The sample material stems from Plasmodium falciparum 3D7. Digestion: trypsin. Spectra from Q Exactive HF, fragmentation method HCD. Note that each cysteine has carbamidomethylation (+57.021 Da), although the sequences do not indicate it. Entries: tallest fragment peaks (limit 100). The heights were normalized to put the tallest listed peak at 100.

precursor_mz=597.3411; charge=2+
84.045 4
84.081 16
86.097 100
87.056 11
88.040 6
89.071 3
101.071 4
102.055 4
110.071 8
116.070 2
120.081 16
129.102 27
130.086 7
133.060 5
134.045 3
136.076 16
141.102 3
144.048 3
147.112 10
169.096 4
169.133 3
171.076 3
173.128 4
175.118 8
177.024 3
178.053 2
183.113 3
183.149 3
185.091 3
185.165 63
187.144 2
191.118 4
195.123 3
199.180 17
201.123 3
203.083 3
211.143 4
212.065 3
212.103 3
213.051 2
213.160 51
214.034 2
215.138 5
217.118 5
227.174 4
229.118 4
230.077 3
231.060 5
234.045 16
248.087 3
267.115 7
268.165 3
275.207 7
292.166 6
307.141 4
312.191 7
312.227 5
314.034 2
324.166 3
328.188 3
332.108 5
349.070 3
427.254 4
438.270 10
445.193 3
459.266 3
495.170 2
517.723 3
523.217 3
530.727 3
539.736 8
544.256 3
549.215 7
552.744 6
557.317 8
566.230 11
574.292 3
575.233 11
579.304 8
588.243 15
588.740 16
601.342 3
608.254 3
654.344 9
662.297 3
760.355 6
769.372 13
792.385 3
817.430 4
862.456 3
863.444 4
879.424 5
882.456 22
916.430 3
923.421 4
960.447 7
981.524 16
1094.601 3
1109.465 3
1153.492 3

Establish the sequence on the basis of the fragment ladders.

The precursor sits at m/z 597.3411 with charge 2+, so the neutral mass is 1192.668 Da.

y series, read from the C-terminus, starting from water plus a proton (19.018):
y1 147.112: +128.094 = K
y2 275.207: +128.095 = K
y3 438.270: +163.063 = Y
y5 654.344: +216.074 = a gap consistent with D + T, or E + S
y6 769.372: +115.028 = D
y7 882.456: +113.084 = L/I
y8 981.524: +99.068 = V
y9 1094.601: +113.077 = L/I
Spacing between the final y ion and MH+: 99.07 = V

b ions, from the N-terminus, starting at a proton (1.007):
b2 213.160: +212.153 = a gap consistent with L/I + V
b3 312.227: +99.067 = V

These steps get as far as VLVLD{216.074}YKK, leaving the gaps open. Any L could be I.

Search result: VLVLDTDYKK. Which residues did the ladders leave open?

TD accounts for the 216.074 gap (calc. 216.075).
Total: 1192.670 Da calculated, 1192.668 Da from the precursor.

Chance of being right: 99%
Fragment ions:
immonium K-NH3 84.081
immonium L/I 86.097
immonium D 88.040
y1-H2O+ 129.102
y1-NH3+ 130.086
immonium Y 136.076
y1+ 147.112
a2+ 185.165
int(LD-CO) 201.123
b2+ 213.160
int(LD) 229.118
y2+ 275.207
int(YK) 292.166
b3+ 312.227
int(VLD) 328.188
int(DTD) 332.108
y3+ 438.270
int(LDTD) 445.193
int(DTDY) 495.170
y5+ 654.344
y6+ 769.372
y7+ 882.456
y8+ 981.524
y9+ 1094.601